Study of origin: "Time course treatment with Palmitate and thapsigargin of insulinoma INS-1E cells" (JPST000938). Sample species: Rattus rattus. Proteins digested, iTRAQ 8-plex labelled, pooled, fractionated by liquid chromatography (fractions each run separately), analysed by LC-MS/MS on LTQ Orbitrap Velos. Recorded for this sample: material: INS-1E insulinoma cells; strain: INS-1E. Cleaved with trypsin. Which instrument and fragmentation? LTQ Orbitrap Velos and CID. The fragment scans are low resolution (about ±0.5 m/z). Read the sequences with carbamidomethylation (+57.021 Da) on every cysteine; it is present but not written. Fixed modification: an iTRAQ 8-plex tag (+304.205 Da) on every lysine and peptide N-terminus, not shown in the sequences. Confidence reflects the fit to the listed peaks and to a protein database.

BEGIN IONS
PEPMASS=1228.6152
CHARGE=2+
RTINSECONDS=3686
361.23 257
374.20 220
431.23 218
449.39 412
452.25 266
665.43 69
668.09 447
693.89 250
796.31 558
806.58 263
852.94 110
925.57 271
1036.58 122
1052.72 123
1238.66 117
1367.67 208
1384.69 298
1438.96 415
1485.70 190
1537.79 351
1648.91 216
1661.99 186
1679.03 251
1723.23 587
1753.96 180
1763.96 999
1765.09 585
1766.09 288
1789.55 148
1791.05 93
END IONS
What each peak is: y(15) 1763.96; y(15) 13C 1765.09; y(6) 796.31; y(12) 1438.96; b(2) 449.39; y(13) 1537.79; b(2)-H2O 431.23; y(14)-H2O 1648.91; y(11) 1367.67; y(8) 1052.72; y(10) 1238.66; a(4) 665.43
Suggested sequence: GSPFPEVAESVQQELESYR [high, 99%]
Mods: only the fixed ones; Calculated monoisotopic mass: 2455.2174 Da; Precursor mass error: -0.6 ppm; Explained intensity: 49%; Cleavages seen: 8 of 18; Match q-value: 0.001; Source protein: Sec1 family domain-containing protein 1 (Scfd1, Q62991); Location: 326-344; Measured neutral mass: 2455.216 Da; Order not fixed by the main ion series: G1-S2, P3-F4, P5-E6, S10-V11, E14-R19